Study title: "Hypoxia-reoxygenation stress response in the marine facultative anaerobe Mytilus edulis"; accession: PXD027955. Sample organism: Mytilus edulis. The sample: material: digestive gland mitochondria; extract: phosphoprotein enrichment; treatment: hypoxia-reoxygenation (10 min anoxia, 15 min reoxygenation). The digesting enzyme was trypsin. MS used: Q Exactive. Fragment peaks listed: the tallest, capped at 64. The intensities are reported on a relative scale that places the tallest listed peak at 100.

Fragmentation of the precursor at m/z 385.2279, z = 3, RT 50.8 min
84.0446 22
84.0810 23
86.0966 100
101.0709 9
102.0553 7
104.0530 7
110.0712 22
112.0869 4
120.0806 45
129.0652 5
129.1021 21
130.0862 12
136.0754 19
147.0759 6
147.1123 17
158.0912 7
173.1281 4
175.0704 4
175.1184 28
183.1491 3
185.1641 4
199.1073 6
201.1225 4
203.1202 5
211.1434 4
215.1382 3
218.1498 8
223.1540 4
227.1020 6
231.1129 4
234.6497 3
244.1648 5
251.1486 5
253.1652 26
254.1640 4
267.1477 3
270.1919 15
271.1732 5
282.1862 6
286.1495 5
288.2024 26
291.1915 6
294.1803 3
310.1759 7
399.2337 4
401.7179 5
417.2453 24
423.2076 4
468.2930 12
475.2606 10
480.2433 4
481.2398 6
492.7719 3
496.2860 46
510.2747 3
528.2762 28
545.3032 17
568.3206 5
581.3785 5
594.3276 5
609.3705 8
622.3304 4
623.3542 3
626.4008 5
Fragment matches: 175.1184 (y1 +R); 288.2024 (y2 +L); 417.2453 (y3 +E); 545.3032 (y4 +Q); 270.1919 (b2 +LR); 496.2860 (b4 +PE); 609.3705 (b5 +L); 158.0912 (y1-NH3); 271.1732 (y2-NH3); 399.2337 (y3-H2O); 528.2762 (y4-NH3); 253.1652 (b2-NH3); 468.2930 (a4); 581.3785 (a5); 199.1073 (int(PE-CO)); 227.1020 (int(PE)); 84.0446 (E-H2O immonium); 86.0966 (L/I immonium); 101.0709 (Q immonium); 102.0553 (E immonium); 112.0869 (R-NH3 immonium)
Likeliest peptide: LRPELQELR
Chance of being right: 99%
Competing matches: none in contention
PTMs: none; Molecular formula: C50H88N16O15; Mass error: +0.3 ppm; Backbone bonds with an ion: 6 of 8; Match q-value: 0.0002; Precursor neutral mass: 1152.662 Da